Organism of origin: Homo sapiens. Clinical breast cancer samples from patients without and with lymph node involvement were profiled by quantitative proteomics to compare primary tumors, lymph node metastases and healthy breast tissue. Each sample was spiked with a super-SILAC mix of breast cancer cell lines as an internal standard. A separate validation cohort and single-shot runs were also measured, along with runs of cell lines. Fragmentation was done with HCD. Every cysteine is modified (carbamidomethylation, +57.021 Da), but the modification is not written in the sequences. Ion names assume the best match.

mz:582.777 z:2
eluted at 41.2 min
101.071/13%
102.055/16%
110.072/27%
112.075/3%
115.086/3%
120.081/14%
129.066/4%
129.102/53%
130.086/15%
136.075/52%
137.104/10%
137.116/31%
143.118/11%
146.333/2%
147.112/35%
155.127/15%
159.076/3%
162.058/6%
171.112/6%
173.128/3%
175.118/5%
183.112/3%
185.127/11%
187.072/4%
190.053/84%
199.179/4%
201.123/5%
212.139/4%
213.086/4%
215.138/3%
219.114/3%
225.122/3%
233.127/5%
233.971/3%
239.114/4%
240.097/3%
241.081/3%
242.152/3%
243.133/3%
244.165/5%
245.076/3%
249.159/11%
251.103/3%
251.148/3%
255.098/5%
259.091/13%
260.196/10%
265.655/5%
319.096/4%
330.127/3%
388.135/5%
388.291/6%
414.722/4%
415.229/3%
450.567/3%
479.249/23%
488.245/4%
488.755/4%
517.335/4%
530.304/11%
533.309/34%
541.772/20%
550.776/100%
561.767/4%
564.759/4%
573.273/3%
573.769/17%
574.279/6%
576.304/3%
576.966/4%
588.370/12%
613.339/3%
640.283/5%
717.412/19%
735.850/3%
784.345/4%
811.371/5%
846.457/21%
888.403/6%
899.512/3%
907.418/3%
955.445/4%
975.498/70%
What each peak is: 147.112 y(1), 260.196 y(2), 388.291 y(3), 517.335 y(4), 588.370 y(5), 717.412 y(6), 846.457 y(7), 975.498 y(8), 190.053 b(1), 319.096 b(2), 129.102 y(1)-H2O, 130.086 y(1)-NH3, 414.722 y(7)-H2O++, 479.249 y(8)-H2O++, 255.098 b(2)-CH4SO, 162.058 a(1), 550.776 parent-CH4SO++, 573.769 parent-H2O++, 330.127 internal-EEA, 388.135 internal-EEE, 102.055 immonium E
Shortlist:
1. (+42.01)-M(+15.99)EEEAEKLK, high
Formula: C48H81N11O20S; Calculated mass: 1163.5380 Da; Intensity explained: 53%; Backbone bonds with an ion: 8 of 8; Protein match: Polyadenylate-binding protein 2 (PABPN1, Q86U42); Observed mass: 1163.539 Da